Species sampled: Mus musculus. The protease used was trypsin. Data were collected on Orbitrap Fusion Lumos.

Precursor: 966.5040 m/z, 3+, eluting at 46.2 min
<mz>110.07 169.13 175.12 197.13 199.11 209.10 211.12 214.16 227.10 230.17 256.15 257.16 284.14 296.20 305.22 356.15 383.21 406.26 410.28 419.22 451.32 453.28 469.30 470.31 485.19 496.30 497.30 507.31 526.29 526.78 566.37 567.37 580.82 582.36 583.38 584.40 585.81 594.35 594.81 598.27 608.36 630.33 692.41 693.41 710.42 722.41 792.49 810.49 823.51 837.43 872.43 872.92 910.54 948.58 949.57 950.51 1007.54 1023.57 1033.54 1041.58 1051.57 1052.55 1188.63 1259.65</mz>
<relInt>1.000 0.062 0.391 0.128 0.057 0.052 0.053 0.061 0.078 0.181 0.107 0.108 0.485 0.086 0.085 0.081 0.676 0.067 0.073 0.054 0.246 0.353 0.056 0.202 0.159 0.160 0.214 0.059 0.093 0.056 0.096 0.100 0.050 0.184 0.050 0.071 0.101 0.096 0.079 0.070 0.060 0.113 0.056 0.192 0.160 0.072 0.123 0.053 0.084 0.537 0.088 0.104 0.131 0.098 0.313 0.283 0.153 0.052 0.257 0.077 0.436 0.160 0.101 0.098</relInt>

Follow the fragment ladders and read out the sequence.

Converting the precursor at m/z 966.5040 (3+) to neutral mass gives 2896.490 Da.

Here is the y series, read from the C-terminus and starting from water plus a proton (19.018):
y1 451.32: +432.30 = K(+304.21)
y2 582.36: +131.04 = M
y3 710.42: +128.06 = Q
y4 823.51: +113.09 = L/I
y5 910.54: +87.03 = S
y6 1041.58: +131.04 = M
Beyond the last y ion, up to the whole peptide (MH+): 1855.92 = a gap, left open

Reading the b ions from the N-terminus, with a proton (1.007) as the start:
b1 406.26: +405.25 = T with the terminal +304.21
b2 507.31: +101.05 = T
b3 608.36: +101.05 = T
b4 722.41: +114.05 = N
b5 837.43: +115.02 = D
b6 950.51: +113.08 = L/I
b7 1051.57: +101.06 = T
b8 1188.63: +137.06 = H
b9 1259.65: +71.02 = A

Joining the ladders at b 1259.65 and y 1041.58: 597.27 = a gap, left open

So far the sequence reads [TMTpro]-TTTNDLTHA<gap 597.27>MSLQMK[TMTpro], with masses in place of the unread parts. I and L are not distinguished.

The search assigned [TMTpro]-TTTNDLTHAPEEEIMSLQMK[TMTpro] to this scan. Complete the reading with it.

597.27: PEEEI, 597.265 by calculation
Whole peptide: calculated 2896.481 Da, measured 2896.490.

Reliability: 99%
Fragment assignments: 110.07 = H immonium | 837.43 = b5 | 1051.57 = b7 | 950.51 = b6 | 1033.54 = b7-18 | 451.32 = y1 | 582.36 = y2 | 710.42 = y3 | 485.19 = internal PEEE | 910.54 = y5 | 630.33 = b9^2+ | 872.92 = b13^2+ isotope | 585.81 = b8-18^2+ | 1188.63 = b8 | 1259.65 = b9 | 872.43 = b13^2+ | 305.22 = tag ion | 823.51 = y4 | 356.15 = internal PEE | 594.81 = b8^2+ | 227.10 = internal PE | 1041.58 = y6 | 722.41 = b4 | 598.27 = internal PEEEI | 406.26 = b1 | 608.36 = b3 | 507.31 = b2 | 199.11 = internal PE-28 | 692.41 = y3-18 | 1023.57 = y6-18 | 209.10 = internal HA